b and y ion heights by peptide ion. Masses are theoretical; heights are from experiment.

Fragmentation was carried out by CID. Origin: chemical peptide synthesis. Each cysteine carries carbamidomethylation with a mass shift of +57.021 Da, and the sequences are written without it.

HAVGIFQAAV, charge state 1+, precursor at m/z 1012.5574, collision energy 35
308.1717  1 <b3>
365.1932  2 <b4>
478.2773  15 <b5>
535.2875  2 <y5>
625.3456  19 <b6>
705.3930  4 <y7>
753.4042  33 <b7>
804.4614  16 <y8>
824.4413  72 <b8>
875.4985  5 <y9>
895.4785  100 <b9>

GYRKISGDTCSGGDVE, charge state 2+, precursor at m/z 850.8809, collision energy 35
377.1932  3 <b3>
505.2881  4 <b4>
563.2308  1 <y6>
613.2852  2 <b11^2>
618.3722  14 <b5>
641.7959  2 <b12^2>
670.3066  3 <b13^2>
705.4042  5 <b6>
723.2614  3 <y7>
727.8201  100 <b14^2>
740.8384  2 <y14^2>
762.4257  3 <b7>
777.3543  39 <b15^2>
824.3091  10 <y8>
877.4526  28 <b8>
978.5003  3 <b9>
996.3575  1 <y10>
1083.3895  7 <y11>
1138.5310  3 <b10>
1196.4736  1 <y12>
1225.5630  2 <b11>
1282.5845  1 <b12>
1324.5685  1 <y13>
1454.6328  1 <b14>

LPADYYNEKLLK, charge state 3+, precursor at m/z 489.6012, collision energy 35
211.1441  4 <b2>
373.2809  2 <y3>
397.2082  2 <b4>
501.3759  1 <y4>
535.7977  11 <y8^2>
560.2715  1 <b5>
593.3112  8 <y9^2>
604.3033  2 <b10^2>
628.8297  57 <y10^2>
630.4185  10 <y5>
660.8453  2 <b11^2>
677.3561  100 <y11^2>

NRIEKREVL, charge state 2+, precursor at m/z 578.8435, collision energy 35
271.1513  6 <b2>
384.2354  4 <b3>
399.2407  13 <b6^2>
463.7620  27 <b7^2>
513.2780  100 <b4>
516.3140  8 <y4>
521.8220  87 <y8^2>
641.3729  8 <b5>
644.4090  60 <y5>
773.4516  6 <y6>
886.5356  15 <y7>

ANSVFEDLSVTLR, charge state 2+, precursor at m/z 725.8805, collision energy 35
273.1194  3 <b3>
288.2030  9 <y2>
344.7213  3 <y6^2>
372.1878  7 <b4>
389.2507  93 <y3>
466.7560  3 <y8^2>
488.3191  66 <y4>
519.2562  4 <b5>
540.2902  9 <y9^2>
575.3511  48 <y5>
589.8244  7 <y10^2>
633.3405  12 <y11^2>
648.2988  10 <b6>
688.4352  28 <y6>
690.3619  43 <y12^2>
763.3257  10 <b7>
803.4622  33 <y7>
876.4098  18 <b8>
932.5048  42 <y8>
963.4418  36 <b9>
1062.5103  54 <b10>
1079.5731  100 <y9>
1163.5579  7 <b11>
1178.6416  10 <y10>
1265.6736  9 <y11>
1276.6420  6 <b12>

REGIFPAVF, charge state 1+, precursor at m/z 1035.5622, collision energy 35
343.1725  5 <b3>
433.2445  14 <y4>
456.2565  12 <b4>
580.3130  10 <y5>
603.3250  34 <b5>
693.3970  2 <y6>
700.3777  5 <b6>
771.4148  44 <b7>
870.4832  100 <b8>
879.4611  3 <y8>

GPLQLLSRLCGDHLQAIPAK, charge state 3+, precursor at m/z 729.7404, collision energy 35
268.1656  2 <b3>
315.2027  28 <y3>
396.2242  4 <b4>
428.2867  3 <y4>
433.2664  2 <b8^2>
439.2664  7 <y8^2>
496.7798  2 <y9^2>
499.3239  3 <y5>
509.3082  2 <b5>
525.2905  2 <y10^2>
569.8237  2 <b10^2>
598.3344  3 <b11^2>
605.3058  3 <y11^2>
622.3923  3 <b6>
627.3824  8 <y6>
655.8479  3 <b12^2>
661.8479  3 <y12^2>
709.4243  7 <b7>
724.3774  2 <b13^2>
740.4665  8 <y7>
780.9194  8 <b14^2>
783.4145  13 <y14^2>
839.9565  26 <y15^2>
844.9487  13 <b15^2>
865.5254  3 <b8>
877.5254  5 <y8>
880.4672  44 <b16^2>
896.4985  25 <y16^2>
937.0093  100 <b17^2>
960.5278  18 <y17^2>
978.6095  6 <b9>
985.5356  5 <b18^2>
992.5524  2 <y9>
1017.0699  8 <y18^2>
1021.0542  20 <b19^2>
1049.5739  3 <y10>
1138.6401  4 <b10>
1209.6045  2 <y11>
1310.6885  5 <b12>

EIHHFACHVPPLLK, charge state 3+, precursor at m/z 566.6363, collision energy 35
243.1339  4 <b2>
260.1969  4 <y2>
284.1969  8 <y5^2>
333.7311  6 <y6^2>
373.2809  4 <y3>
380.1928  8 <b3>
402.2605  17 <y7^2>
448.1976  10 <b7^2>
470.3337  19 <y4>
482.2758  10 <y8^2>
517.2518  81 <b4>
517.7944  29 <y9^2>
567.3865  31 <y5>
591.3286  33 <y10^2>
614.7877  4 <b10^2>
659.8581  100 <y11^2>
663.3140  4 <b11^2>
664.3202  6 <b5>
666.4549  35 <y6>
719.8561  42 <b12^2>
728.3875  31 <y12^2>
735.3573  6 <b6>
776.3981  56 <b13^2>
784.9296  6 <y13^2>
803.5138  10 <y7>
895.3879  10 <b7>
1032.4469  2 <b8>
1131.5153  8 <b9>

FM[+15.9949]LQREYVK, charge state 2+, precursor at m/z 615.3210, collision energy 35
246.1812  12 <y2>
409.2445  25 <y3>
468.2691  12 <y7^2>
492.7340  25 <b7^2>
542.2682  12 <b8^2>
821.3975  38 <b6>
822.4468  25 <y6>
935.5309  25 <y7>
984.4608  50 <b7>
1083.5292  100 <b8>

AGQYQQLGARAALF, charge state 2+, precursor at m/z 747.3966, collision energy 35
257.1244  2 <b3>
279.1703  5 <y2>
420.1878  3 <b4>
421.2445  3 <y4>
537.2780  2 <b10^2>
537.8063  3 <y10^2>
548.2463  3 <b5>
572.7965  11 <b11^2>
577.3456  12 <y5>
608.3151  40 <b12^2>
619.3380  1 <y11^2>
648.3828  7 <y6>
664.8571  100 <b13^2>
676.3049  4 <b6>
683.3673  2 <y12^2>
705.4042  19 <y7>
789.3890  8 <b7>
818.4883  10 <y8>
846.4105  3 <b8>
917.4476  6 <b9>
946.5469  8 <y9>
1073.5487  11 <b10>
1074.6055  11 <y10>
1144.5858  5 <b11>
1215.6229  15 <b12>
1237.6688  3 <y11>